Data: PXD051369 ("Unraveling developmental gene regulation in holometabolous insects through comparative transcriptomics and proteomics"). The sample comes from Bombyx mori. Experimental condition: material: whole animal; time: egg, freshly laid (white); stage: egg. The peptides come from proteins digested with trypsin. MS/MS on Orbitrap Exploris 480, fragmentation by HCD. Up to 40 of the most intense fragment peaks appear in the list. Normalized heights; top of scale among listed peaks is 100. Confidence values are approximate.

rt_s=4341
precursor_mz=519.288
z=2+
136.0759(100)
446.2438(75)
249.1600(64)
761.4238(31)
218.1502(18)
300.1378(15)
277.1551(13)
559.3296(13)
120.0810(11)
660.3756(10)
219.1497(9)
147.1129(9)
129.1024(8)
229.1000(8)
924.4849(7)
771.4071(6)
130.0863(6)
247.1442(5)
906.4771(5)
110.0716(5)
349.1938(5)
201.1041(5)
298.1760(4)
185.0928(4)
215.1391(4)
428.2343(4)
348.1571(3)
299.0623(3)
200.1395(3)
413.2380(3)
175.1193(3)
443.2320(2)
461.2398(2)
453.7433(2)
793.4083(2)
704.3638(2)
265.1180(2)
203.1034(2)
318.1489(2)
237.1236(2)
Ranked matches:
1. LYTTLPMAK 99%
PTMs: none | Calculated monoisotopic mass: 1036.5627 Da | Share of listed intensity explained: 88% | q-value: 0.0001 | Protein match: Eukaryotic translation initiation factor 3 subunit L (A0A8R2APX9) | Position in protein: 435-443 | Order taken from the database: none
Labelled peaks: y1-H2O 129.1024, y1-NH3 130.0863, imm Y 136.0759, y1 147.1129, internal TT-H2O 185.0928, y2-H2O 200.1395, internal PM-CO 201.1041, internal TT 203.1034, internal TL 215.1391, y2 218.1502, internal PM 229.1000, internal YT-CO 237.1236, a2 249.1600, internal YT 265.1180, b2 277.1551, internal PMA 300.1378, y3 349.1938, internal TTLP 413.2380, y4-H2O 428.2343, internal TLPM 443.2320, y4 446.2438, y8-H2O²⁺ 453.7433, b4-H2O 461.2398, y5 559.3296, y6 660.3756, y7 761.4238, y8-H2O 906.4771, y8 924.4849